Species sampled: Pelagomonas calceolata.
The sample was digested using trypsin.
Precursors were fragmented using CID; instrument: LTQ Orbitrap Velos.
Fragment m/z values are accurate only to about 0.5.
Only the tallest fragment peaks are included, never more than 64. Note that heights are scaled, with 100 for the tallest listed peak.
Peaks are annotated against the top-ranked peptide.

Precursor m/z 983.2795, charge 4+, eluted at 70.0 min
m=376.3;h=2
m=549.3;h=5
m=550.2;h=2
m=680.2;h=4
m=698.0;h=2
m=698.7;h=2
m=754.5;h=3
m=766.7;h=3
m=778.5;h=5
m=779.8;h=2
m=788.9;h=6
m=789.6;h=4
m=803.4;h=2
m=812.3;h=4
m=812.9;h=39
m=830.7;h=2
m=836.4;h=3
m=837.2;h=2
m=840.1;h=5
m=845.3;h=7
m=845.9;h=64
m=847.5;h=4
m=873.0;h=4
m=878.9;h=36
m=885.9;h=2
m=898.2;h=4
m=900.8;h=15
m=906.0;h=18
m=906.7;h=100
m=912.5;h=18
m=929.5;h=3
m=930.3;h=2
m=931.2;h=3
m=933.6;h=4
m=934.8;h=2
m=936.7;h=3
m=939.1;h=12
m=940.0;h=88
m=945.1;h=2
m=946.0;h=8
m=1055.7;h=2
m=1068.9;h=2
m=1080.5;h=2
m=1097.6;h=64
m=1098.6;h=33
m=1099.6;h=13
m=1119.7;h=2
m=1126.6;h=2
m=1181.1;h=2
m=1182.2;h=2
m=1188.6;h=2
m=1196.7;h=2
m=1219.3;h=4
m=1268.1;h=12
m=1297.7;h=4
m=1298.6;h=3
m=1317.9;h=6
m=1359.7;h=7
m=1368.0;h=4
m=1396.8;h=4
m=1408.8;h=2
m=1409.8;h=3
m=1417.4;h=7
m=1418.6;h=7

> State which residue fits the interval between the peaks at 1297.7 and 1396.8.
Difference 99.1, in line with valine (V) (residue mass 99.1).

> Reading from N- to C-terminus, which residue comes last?
R = arginine.

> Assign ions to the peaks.
929.5 = y7; 1097.6 = y9 +PA; 549.3 = y9++; 1297.7 = y11 +TV; 1396.8 = y12 +V; 898.2 = y16++; 900.8 = y22+++; 847.5 = b3 +[TMT6plex]-MK[TMT6plex]E; 698.0 = b8++; 754.5 = b9++ +L; 1068.9 = b13++; 812.9 = b16+++ +NNA; 1268.1 = b17++ +V; 878.9 = b18+++ +V; 1368.0 = b19++ +T; 1417.4 = b20++ +V; 1080.5 = y9-NH3; 845.9 = b17+++ or y21+++; 912.5 = b19+++ or y7-NH3; 930.3 = y7 M+1; 1098.6 = y9 M+1; 1298.6 = y11 M+1

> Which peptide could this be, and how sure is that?
[TMT6plex]-MK[TMT6plex]EIAEAYLGK[TMT6plex]DVNNAVVTVPAYFNDSQR [0.99]

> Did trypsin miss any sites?
Number missed: 2, directly after K2 and K11.